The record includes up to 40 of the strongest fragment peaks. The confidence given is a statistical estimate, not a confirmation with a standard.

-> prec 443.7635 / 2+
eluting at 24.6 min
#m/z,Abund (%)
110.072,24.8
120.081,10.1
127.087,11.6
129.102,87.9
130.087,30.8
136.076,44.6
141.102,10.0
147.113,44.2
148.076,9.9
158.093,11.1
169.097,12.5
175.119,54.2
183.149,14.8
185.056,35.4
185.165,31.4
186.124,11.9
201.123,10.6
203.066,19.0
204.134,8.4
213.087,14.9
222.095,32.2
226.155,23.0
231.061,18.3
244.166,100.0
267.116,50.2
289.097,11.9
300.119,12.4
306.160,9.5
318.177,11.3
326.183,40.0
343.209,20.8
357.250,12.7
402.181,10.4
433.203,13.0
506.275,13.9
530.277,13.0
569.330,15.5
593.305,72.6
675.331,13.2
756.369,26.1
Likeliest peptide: MLRELPK
Conf.: very weak, 35%
Runners-up: QC[Carbamidomethyl]KLLPK - very weak, 25%
More than one sequence is compatible with the scan.
Neutral mass: 885.512 Da
Peaks accounted for (first sequence): [(129.10, "y(1)-H2O+"), (130.09, "y(1)-NH3+"), (147.11, "y(1)+"), (226.16, "y(2)-H2O+"), (244.17, "y(2)+"), (357.25, "y(3)+"), (530.28, "b(4)+")]
Probable co-eluting peptide: MYSYPAR (2+), giving y(1)+ 175.12, y(3)+ 343.21, y(4)+ 506.28, y(5)+ 593.31, y(6)+ 756.37

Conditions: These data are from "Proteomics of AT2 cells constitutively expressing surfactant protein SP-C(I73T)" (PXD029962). Sampled organism(s): Mus musculus. Conditions of this sample: strain: C57BL/6J; material: isolated lung alveolar type 2 cells; genotype: wild type (WT/CreERT). The proteins had been digested by trypsin. Instrument used: Q Exactive HF. Fragmentation used: HCD.